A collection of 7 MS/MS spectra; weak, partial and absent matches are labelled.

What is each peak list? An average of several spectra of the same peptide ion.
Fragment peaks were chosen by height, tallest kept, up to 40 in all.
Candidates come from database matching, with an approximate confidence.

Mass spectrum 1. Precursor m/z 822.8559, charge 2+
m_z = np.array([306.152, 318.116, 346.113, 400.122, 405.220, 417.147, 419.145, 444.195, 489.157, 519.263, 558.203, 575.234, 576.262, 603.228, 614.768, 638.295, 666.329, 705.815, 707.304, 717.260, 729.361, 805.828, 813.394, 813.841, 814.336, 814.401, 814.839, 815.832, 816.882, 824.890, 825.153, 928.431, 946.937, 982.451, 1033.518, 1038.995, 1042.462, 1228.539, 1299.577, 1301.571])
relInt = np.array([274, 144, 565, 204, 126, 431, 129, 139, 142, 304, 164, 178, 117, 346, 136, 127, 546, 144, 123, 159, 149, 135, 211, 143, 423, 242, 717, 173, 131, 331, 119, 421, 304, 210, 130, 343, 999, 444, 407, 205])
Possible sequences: {"C[Carbamidomethyl]GQAWNDFFNVMR": "99%"}
Theoretical neutral mass: 1643.6973 Da
Annotated peaks:
  306.152 y2
  318.116 a3
  346.113 b3
  400.122 b4-NH3
  405.220 y3
  417.147 b4
  519.263 y4
  575.234 a5
  603.228 b5
  614.768 y9 2+
  666.329 y5
  705.815 y11-NH3 2+
  717.260 b6
  813.394 y6
  813.841 parent-H2O 2+
  814.336 parent-NH3 2+
  814.839 parent-NH3 2+ iso1
  928.431 y7
  1042.462 y8
  1228.539 y9
  1299.577 y10

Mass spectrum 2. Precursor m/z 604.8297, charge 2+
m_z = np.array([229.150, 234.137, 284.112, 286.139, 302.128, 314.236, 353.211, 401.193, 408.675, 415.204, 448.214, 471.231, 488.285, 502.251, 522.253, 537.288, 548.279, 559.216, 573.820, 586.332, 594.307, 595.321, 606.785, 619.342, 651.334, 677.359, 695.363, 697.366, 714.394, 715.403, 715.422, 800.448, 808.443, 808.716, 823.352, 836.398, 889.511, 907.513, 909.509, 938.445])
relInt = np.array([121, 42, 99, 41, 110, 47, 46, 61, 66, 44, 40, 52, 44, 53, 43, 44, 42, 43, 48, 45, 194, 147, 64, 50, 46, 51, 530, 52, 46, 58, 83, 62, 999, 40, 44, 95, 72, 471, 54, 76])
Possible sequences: {"DSVVLTGGLGYK": "90%"}
Theoretical neutral mass: 1207.6449 Da
Annotated peaks:
  284.112 b3-H2O
  302.128 b3
  401.193 b4
  537.288 y5
  594.307 y6
  677.359 y7-H2O
  695.363 y7
  808.443 y8
  889.511 y9-H2O
  907.513 y9

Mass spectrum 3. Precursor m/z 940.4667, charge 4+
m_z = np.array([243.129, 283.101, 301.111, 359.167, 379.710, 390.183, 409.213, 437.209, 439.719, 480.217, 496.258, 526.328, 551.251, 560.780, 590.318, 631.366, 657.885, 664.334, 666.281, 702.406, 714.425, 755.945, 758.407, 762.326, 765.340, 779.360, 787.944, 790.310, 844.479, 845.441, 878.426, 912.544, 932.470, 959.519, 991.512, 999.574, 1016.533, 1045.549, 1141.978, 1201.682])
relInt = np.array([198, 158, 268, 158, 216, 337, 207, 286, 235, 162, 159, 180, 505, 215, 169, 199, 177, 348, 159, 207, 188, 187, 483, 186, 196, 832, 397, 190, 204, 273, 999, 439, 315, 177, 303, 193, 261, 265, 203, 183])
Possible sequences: {"C[Carbamidomethyl]RFEVDLVEVC[Carbamidomethyl]HPNNC[Carbamidomethyl]NVGLLAYSPLAGGVLTGK": "60%"}
Annotated peaks:
  631.366 y7
  702.406 y8
  790.310 b6-NH3
  912.544 y10
  999.574 y11
  1141.978 b19-NH3 2+

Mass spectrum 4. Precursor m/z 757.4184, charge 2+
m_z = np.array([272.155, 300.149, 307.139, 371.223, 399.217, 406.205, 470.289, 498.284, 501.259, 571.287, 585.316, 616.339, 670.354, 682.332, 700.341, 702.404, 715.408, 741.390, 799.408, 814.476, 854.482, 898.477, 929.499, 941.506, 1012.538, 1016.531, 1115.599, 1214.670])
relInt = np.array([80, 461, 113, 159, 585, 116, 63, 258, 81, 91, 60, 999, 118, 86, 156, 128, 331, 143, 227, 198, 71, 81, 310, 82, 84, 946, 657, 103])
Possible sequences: {"ADLVVSDVVPIVC[Carbamidomethyl]K": "99%"}
Theoretical neutral mass: 1512.8222 Da
Annotated peaks:
  272.155 a3
  300.149 b3
  307.139 y2
  371.223 a4
  399.217 b4
  406.205 y3
  470.289 a5
  498.284 b5
  585.316 b6
  616.339 y5
  682.332 b7-H2O
  700.341 b7
  715.408 y6
  799.408 b8
  814.476 y7
  898.477 b9
  929.499 y8
  1016.531 y9
  1115.599 y10
  1214.670 y11

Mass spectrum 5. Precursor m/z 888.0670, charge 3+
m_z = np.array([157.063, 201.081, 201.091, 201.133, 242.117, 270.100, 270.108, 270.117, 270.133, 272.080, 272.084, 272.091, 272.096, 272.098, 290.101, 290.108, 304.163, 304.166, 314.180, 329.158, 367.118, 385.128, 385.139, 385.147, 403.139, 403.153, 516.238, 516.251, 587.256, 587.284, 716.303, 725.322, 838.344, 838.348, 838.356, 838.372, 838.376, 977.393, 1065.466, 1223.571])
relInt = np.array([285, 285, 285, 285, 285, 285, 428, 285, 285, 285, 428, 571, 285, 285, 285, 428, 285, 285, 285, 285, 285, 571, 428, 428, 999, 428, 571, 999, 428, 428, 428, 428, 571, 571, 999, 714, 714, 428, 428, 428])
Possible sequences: {"ASSDLAESLLPGGGGGASASHDEYEER": "60%"}
Annotated peaks:
  304.163 y2
  725.322 y5
  838.348 y17 2+
  977.393 y7

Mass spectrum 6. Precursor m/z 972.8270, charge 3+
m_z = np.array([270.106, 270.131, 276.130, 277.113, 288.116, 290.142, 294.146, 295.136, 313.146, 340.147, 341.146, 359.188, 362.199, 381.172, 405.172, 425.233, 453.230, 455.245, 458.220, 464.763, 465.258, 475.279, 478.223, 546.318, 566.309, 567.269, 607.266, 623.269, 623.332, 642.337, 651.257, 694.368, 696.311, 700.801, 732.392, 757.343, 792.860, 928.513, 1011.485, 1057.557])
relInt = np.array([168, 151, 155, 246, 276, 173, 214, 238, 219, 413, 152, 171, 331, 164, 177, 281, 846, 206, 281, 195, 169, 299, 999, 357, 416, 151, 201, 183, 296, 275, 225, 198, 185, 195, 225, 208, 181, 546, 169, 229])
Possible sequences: {"ATDVALAWSVALGSPFTFATTLEQEYK": "60%"}
Annotated peaks:
  270.106 b3-H2O
  288.116 b3
  340.147 y5-NH3 2+
  458.220 b5
  567.269 y4
  642.337 b7
  696.311 y5
  1011.485 y8

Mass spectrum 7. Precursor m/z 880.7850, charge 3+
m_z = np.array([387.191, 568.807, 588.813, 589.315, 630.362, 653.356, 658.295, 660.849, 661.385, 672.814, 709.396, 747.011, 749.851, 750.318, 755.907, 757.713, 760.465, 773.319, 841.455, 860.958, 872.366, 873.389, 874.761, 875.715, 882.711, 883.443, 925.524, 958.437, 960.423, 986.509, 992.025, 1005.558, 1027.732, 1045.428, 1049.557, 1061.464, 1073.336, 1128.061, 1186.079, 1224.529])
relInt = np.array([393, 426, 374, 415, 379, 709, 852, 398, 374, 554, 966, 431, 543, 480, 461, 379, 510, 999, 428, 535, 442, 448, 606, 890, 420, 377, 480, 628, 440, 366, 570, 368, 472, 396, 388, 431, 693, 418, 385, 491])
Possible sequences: {"ASLDGTVKPIGPPAIYTSVDPSPDDK": "90%"}
Theoretical neutral mass: 2639.3330 Da
Annotated peaks:
  387.191 b4
  568.807 b12 2+
  658.295 y6
  709.396 b15 2+
  773.319 y7
  841.455 b17 2+
  872.366 y8
  874.761 parent-H2O 3+
  925.524 b19-H2O 2+
  992.025 b20 2+

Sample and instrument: Sample from Zea mays. The data were collected using CID fragmentation.